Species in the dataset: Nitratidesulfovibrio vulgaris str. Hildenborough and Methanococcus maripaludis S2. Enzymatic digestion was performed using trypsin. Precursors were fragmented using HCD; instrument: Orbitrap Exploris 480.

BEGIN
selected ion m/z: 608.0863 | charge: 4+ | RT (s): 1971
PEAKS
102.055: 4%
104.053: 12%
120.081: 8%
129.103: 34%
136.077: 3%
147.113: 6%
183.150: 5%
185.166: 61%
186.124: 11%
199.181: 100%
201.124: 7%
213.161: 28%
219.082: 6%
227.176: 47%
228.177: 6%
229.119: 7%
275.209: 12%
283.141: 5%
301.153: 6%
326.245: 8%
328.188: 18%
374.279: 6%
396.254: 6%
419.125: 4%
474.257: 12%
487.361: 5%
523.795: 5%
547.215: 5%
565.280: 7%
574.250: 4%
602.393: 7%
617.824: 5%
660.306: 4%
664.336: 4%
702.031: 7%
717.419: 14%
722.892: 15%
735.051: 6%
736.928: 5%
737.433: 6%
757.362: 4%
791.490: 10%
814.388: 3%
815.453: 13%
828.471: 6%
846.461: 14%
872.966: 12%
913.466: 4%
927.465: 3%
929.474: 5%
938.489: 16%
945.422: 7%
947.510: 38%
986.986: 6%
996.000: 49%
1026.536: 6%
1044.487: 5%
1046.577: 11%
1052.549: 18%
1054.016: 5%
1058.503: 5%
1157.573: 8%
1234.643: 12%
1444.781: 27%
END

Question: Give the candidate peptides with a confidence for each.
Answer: LIVLDMDGKPIGMVTEDDIVKK (confidence 0.99)

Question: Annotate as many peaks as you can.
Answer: y1 = 147.113 | y2 = 275.209 | y3 = 374.279 | y4 = 487.361 | y5 = 602.393 | y6 = 717.419 | y7 = 846.461 | y8 = 947.510 | y8^2 = 474.257 | y9 = 1046.577 | y9^2 = 523.795 | y11 = 1234.643 | y11^2 = 617.824 | y13 = 1444.781 | y13^2 = 722.892 | y15^2 = 815.453 | y16^2 = 872.966 | y17^2 = 938.489 | y18^2 = 996.000 | y18^3 = 664.336 | y19^2 = 1052.549 | y19^3 = 702.031 | y20^3 = 735.051 | b2 = 227.176 | b3 = 326.245 | y1-H2O = 129.103 | y17-H2O^2 = 929.474 | y18-H2O^2 = 986.986 | a2 = 199.181 | internal IV-CO = 185.166 | internal GK = 186.124 | internal VT = 201.124 | internal IV = 213.161 | internal LD = 229.119 | internal DGK = 301.153 | internal VLD = 328.188 | internal DMDG = 419.125 | Imm-E = 102.055 | Imm-M = 104.053 | b2 M+1 = 228.177

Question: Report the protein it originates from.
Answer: CBS domain-containing protein (MMP1016, Q6LYH5, Methanococcus maripaludis), residues 159 to 180.

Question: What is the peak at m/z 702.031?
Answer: Assignment for m/z 702.031: y19^3, i.e. the last 19 residues (LDMDGKPIGMVTEDDIVKK), charge 3+.